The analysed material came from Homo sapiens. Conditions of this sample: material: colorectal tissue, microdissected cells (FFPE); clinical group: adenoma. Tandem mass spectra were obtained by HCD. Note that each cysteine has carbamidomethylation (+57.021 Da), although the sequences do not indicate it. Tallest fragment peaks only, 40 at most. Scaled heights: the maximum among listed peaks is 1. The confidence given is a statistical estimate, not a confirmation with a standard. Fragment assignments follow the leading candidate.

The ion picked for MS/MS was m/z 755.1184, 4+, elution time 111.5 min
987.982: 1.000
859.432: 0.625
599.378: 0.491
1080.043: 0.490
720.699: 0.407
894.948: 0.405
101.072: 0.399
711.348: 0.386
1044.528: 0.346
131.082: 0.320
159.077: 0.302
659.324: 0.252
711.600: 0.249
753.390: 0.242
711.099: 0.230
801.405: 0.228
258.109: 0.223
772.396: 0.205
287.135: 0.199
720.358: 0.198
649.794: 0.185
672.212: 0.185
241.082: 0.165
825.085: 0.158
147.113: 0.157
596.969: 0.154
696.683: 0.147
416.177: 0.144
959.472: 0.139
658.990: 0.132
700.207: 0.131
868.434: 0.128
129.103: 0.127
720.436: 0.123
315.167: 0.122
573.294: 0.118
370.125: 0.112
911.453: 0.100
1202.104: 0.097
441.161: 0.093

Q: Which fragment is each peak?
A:
147.113	y(1)
753.390	y(13)^2+
859.432	y(15)^2+
573.294	y(15)^3+
894.948	y(16)^2+
596.969	y(16)^3+
959.472	y(17)^2+
987.982	y(18)^2+
658.990	y(18)^3+
1044.528	y(19)^2+
696.683	y(19)^3+
1080.043	y(20)^2+
720.358	y(20)^3+
772.396	y(22)^3+
801.405	y(23)^3+
825.085	y(24)^3+
159.077	b(2)
287.135	b(3)
416.177	b(4)
129.103	y(1)-18
131.082	a(2)
258.109	QE internal
315.167	ASGV internal
101.072	immonium Q
659.324	y(18)^3+ isotope
720.699	y(20)^3+ isotope

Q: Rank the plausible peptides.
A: SAQEEASGVALGEAPDHSYESLRVTSAQK, 0.99